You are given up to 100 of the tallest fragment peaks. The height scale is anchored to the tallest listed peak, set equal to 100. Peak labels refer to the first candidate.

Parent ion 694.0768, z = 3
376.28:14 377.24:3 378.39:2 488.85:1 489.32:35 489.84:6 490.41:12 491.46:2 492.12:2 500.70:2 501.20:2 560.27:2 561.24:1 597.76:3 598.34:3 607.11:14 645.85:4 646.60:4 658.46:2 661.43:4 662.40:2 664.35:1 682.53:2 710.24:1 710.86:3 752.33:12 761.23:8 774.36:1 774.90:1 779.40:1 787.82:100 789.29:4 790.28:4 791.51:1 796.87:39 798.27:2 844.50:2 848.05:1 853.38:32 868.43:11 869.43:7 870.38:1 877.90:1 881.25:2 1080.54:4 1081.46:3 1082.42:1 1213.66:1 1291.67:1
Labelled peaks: 376.28 is y1, 489.32 is y2, 560.27 is y3, 661.43 is y4, 607.11 is y9++, 658.46 is b5, 868.43 is b7, 1080.54 is b9, 645.85 is b11++, 710.86 is b12++, 761.23 is b13++, 796.87 is b14++, 853.38 is b15++, 597.76 is y9-H2O++, 787.82 is b14-H2O++, 752.33 is b13-H2O++ or b13-NH3++, 377.24 is y1 iso1, 662.40 is y4 iso1, 1081.46 is b9 iso1
Top candidate: (tmt)-IGNSGPLPDPIETAIK(tmt)
Confidence: 0.99
Alternative assignments: none
Molecular formula: C88[13C]8H160N20[15N]2O28
Calculated mass: 2079.1982 Da
Matched intensity: 80%
Backbone bonds with an ion: 8 of 15
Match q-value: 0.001
Species: Escherichia coli
Residues whose order the peaks leave open: I1-G5, P6-L7, P8-D9, P10-I11

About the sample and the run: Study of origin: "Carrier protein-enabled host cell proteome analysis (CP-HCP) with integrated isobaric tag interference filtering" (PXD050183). Sample organism: Escherichia coli. Experimental condition: strain: DH5-alpha; material: cell lysate digest; medium: LB broth. The proteins were cleaved with trypsin. The instrument in this experiment was Orbitrap Fusion; ions were fragmented by CID. Fragment m/z values are accurate only to about 0.5.